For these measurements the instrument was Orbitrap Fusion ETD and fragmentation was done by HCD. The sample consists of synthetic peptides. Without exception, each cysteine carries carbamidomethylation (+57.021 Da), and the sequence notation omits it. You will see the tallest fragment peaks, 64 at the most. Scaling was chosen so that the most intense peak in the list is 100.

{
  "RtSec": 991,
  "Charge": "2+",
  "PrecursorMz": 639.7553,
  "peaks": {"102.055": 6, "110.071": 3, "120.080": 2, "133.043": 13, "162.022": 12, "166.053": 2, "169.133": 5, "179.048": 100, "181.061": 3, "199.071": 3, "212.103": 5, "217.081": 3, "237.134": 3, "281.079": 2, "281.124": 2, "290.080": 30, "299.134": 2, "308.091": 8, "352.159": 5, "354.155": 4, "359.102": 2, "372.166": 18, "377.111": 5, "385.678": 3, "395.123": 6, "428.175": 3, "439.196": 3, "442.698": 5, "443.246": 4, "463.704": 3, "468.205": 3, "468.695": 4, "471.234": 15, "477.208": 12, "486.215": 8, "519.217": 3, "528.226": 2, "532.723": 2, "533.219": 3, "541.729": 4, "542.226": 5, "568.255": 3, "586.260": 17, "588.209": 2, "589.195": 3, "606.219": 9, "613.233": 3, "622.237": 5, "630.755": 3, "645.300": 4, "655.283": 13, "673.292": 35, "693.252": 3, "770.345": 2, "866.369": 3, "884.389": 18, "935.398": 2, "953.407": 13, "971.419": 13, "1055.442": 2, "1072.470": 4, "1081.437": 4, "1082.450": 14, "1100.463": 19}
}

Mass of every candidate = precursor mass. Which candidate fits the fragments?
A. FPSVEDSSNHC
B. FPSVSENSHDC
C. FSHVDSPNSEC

The answer is C.

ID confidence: 0.99
Peak identities:
y1+ 179.048
y2+ 308.091
y3+ 395.123
y5+ 606.219
y6+ 693.252
b3+ 372.166
b4+ 471.234
b5+ 586.260
b6+ 673.292
b7+ 770.345
b7++ 385.678
b8+ 884.389
b8++ 442.698
b9+ 971.419
b9++ 486.215
b10+ 1100.463
y2-H2O+ 290.080
y3-H2O+ 377.111
y5-H2O+ 588.209
y5-NH3+ 589.195
b3-H2O+ 354.155
b5-H2O+ 568.255
b6-H2O+ 655.283
b9-H2O+ 953.407
b9-H2O++ 477.208
b10-H2O+ 1082.450
b10-H2O++ 541.729
b10-NH3++ 542.226
a4+ 443.246
a6+ 645.300
a10+ 1072.470
parent-H2O++ 630.755
SE-H2O internal 199.071
PN internal 212.103
SE internal 217.081
HV internal 237.134
SPN-H2O internal 281.124
SPN internal 299.134
HVD internal 352.159
PNSE internal 428.175
SHVD internal 439.196
imm. E 102.055
imm. H 110.071
imm. F 120.080
imm. C(cam) 133.043